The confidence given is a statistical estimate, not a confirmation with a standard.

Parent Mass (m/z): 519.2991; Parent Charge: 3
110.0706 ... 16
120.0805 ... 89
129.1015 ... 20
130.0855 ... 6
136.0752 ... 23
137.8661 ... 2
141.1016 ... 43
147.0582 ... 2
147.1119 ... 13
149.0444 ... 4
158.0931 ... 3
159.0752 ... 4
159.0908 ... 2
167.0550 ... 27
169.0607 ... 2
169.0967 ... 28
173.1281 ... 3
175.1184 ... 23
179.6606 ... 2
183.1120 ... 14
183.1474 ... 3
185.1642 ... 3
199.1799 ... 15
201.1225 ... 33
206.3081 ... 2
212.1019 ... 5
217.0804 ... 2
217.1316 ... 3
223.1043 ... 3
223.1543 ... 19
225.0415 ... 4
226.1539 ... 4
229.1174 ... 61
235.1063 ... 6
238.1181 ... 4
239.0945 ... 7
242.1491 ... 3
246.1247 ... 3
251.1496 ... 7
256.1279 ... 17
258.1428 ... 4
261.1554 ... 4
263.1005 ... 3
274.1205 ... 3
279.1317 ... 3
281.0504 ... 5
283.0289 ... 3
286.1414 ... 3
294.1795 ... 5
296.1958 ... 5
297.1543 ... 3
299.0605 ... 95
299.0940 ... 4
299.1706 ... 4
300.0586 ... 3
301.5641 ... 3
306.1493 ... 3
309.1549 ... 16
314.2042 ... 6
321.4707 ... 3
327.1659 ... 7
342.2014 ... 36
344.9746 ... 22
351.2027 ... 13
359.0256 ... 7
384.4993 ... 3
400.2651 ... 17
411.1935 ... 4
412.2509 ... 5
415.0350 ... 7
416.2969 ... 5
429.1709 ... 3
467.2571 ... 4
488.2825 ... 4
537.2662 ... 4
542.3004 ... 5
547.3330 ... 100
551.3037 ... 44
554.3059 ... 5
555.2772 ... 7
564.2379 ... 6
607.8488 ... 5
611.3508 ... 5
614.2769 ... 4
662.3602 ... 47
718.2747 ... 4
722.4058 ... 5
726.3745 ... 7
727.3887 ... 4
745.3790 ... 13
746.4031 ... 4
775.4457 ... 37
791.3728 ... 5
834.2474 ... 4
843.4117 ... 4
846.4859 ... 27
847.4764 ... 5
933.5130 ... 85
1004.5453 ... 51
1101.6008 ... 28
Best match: LDLIPASALDFPKR
Posterior probability: 99%
Modifications: none | Formula: C72H118N18O20 | Matched intensity: 61% | Bond coverage: 11 of 13 | Protein: Potassium channel subfamily K member 9,Potassium channel subfamily K member 10,Potassium channel subfamily K member 16 (MEDL_19329, A0A8S3RDV3) | Residues: 67-80 | Measured neutral mass: 1554.875 Da | Order taken from the database: L1-D2, P12-K13
Peak annotations:
mz,ion
120.08,imm. F
141.10,int PA-28
158.09,y1-17
159.08,int AS
169.10,int PA
175.12,y1
201.12,a2
226.15,int PK
229.12,b2
235.11,int DF-28
238.12,int PAS-18
256.13,int PAS
263.10,int DF
314.20,a3
327.17,int PASA
342.20,b3
400.27,y3
467.26,y8^2
542.30,y10-18^2
547.33,y4
551.30,y10^2
555.28,int PASALD
607.85,y11^2
662.36,y5
775.45,y6
846.49,y7
933.51,y8
1004.55,y9
1101.60,y10

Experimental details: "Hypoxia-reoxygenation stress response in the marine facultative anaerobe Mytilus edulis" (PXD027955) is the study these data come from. Taxon: Mytilus edulis. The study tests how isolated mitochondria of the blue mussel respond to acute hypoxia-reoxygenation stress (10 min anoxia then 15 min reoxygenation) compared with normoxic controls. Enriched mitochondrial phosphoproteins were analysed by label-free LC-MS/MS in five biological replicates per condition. Conditions of this sample: material: digestive gland mitochondria; extract: phosphoprotein enrichment; treatment: hypoxia-reoxygenation (10 min anoxia, 15 min reoxygenation). Proteolytic enzyme: trypsin. Run on Q Exactive.